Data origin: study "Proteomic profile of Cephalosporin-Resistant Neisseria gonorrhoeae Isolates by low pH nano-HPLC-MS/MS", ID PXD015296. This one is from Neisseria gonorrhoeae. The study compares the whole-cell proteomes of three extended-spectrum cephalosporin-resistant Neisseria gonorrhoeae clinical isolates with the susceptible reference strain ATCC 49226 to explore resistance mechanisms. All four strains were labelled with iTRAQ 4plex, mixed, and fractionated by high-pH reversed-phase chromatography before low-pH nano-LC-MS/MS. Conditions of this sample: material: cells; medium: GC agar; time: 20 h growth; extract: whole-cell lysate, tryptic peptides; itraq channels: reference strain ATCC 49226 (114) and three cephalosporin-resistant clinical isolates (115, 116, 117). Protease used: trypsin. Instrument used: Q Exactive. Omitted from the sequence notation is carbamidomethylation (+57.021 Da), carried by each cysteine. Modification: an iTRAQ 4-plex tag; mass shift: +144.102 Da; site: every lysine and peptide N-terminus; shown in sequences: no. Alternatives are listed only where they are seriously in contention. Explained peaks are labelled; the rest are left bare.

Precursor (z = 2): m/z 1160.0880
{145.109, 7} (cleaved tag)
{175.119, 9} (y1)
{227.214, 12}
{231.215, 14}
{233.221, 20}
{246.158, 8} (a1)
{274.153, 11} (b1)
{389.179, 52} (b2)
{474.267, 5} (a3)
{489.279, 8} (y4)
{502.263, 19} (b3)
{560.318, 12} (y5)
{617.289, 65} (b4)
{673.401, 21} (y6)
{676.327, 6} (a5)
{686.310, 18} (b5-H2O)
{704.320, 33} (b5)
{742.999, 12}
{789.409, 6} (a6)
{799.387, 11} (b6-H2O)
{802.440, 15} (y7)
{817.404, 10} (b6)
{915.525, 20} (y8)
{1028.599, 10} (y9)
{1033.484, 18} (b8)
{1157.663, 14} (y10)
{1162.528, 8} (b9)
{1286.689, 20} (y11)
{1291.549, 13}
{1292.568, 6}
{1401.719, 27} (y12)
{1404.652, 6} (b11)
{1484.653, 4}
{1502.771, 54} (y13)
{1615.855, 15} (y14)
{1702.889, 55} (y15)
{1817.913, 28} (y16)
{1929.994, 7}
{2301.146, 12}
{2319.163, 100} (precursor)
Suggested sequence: EDLDSLTDEEIIELASNLR, probability 99%
Modifications: only the fixed ones
Chemical formula: C95[13C]3H163N24[15N]O39
Monoisotopic mass: 2318.1611 Da
Explained intensity: 87%
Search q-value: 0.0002
From protein: DNA-directed RNA polymerase subunit beta (rpoB, Q5F5R5)
Location: 1197-1215
Measured neutral mass: 2318.161 Da